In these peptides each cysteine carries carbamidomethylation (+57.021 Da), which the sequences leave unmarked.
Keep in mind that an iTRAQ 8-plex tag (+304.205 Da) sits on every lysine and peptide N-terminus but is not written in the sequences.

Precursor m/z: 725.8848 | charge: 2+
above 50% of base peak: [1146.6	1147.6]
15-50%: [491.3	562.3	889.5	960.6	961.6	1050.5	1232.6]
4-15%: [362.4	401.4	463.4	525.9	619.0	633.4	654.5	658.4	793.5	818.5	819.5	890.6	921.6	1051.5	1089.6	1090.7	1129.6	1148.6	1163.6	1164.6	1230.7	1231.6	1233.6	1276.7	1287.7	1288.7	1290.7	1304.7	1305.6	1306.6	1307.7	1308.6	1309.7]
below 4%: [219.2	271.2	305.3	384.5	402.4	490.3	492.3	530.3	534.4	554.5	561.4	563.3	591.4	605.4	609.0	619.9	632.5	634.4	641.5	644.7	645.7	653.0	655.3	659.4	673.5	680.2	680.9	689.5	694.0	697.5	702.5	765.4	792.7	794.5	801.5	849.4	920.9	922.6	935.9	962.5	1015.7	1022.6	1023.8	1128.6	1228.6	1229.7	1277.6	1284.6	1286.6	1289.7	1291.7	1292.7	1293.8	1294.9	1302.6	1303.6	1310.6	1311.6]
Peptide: GEAACQELLR (0.99)
Formula: C53[13C]7H103N18[15N]O20S; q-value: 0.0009; Neutral mass: 1449.755 Da
What each peak is: {"b1": 362.4, "y3": 401.4, "y3 13C": 402.4, "a2": 463.4, "b2": 491.3, "b2 13C": 492.3, "y4": 530.3, "a3": 534.4, "b3": 562.3, "b3 13C": 563.3, "b4": 633.4, "b4 13C": 634.4, "y5": 658.4, "y5 13C": 659.4, "a5": 765.4, "b5": 793.5, "b5 13C": 794.5, "y6-NH3": 801.5, "y6": 818.5, "y6 13C": 819.5, "y7": 889.5, "y7 13C": 890.6, "b6": 921.6, "b6 13C": 922.6, "y8": 960.6, "y8 13C": 961.6, "b7": 1050.5, "b7 13C": 1051.5, "y9": 1089.6, "y9 13C": 1090.7, "b8-NH3": 1146.6, "b8-NH3 13C": 1147.6, "b8": 1163.6, "b8 13C": 1164.6, "b9": 1276.7, "b9 13C": 1277.6}

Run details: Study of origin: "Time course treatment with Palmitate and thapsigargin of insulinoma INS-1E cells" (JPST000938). The sample material stems from Rattus rattus. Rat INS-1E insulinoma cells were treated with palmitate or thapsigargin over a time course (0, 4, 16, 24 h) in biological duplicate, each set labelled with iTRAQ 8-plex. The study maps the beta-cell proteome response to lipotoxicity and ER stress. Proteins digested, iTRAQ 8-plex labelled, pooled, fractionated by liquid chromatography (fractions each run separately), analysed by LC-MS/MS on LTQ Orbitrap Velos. Experimental condition: material: INS-1E insulinoma cells; strain: INS-1E. Digestion: trypsin. Precursors were fragmented using CID; instrument: LTQ Orbitrap Velos. Low-resolution MS/MS; allow 0.5 m/z on fragment masses.